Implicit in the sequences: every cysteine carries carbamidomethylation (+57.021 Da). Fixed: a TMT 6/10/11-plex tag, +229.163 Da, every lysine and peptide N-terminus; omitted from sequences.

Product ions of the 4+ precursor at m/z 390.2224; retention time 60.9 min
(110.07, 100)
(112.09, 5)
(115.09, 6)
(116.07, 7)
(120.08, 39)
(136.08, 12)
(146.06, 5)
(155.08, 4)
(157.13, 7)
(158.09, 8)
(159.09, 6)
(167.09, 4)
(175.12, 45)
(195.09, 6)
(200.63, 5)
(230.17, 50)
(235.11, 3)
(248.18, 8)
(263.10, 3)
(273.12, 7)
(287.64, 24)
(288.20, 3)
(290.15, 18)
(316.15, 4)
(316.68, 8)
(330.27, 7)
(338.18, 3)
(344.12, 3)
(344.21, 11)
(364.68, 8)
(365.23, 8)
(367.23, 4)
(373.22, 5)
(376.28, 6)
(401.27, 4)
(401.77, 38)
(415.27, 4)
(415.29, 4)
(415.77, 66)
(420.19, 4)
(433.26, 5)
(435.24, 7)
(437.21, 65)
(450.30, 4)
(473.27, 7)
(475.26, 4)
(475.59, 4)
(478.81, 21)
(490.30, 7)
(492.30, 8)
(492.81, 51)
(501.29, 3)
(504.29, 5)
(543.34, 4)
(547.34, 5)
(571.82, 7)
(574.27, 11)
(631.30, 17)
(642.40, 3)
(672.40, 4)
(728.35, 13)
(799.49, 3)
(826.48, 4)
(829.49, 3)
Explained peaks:
175.12,y1 +R
290.15,y2 +D
437.21,y3 +F
574.27,y4 +H
287.64,y4++
631.30,y5 +G
316.15,y5++
728.35,y6 +P
364.68,y6++
571.82,y8++ +GK
473.27,b2 +WG
415.77,b3++ +K
492.81,b5++ +PG
158.09,y1-NH3
273.12,y2-NH3
420.19,y3-NH3
155.08,internal PG
167.09,internal GH-CO
195.09,internal GH
235.11,internal FD-CO
263.10,internal FD
415.29,internal GK
110.07,imm(H)
112.09,imm(R-NH3)
120.08,imm(F)
159.09,imm(W)
230.17,intact tag
Best candidate: WGKPGHFDR (confidence 99%)
Modifications: only the fixed ones
Monoisotopic mass: 1556.8618 Da
Explained intensity: 70%
Bonds covered: 8 of 8
Source protein: Photosystem I P700 chlorophyll a apoprotein A1 (psaA, Q31LJ0)
Position in protein: 28-36
Protein's organism: Synechococcus elongatus
Residues whose order the peaks leave open: none

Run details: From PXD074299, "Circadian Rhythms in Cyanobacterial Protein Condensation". Species: Synechococcus elongatus PCC 7942 = FACHB-805. The study asks how the circadian clock controls glycogen metabolism in the cyanobacterium Synechococcus elongatus PCC 7942, focusing on rhythmic condensation of glycogen synthase GlgA. Cells collected at dawn and dusk were separated into insoluble pellet and soluble supernatant fractions, and their proteomes were compared by TMT-labelled quantitative proteomics. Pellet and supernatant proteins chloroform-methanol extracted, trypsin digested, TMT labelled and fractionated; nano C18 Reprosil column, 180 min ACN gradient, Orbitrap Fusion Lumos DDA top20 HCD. Experimental condition: strain: PCC 7942; time: dawn; extract: insoluble pellet fraction. Proteins were subjected to digestion with trypsin. Mass spectrometer: Orbitrap Fusion Lumos. Fragmentation method: HCD.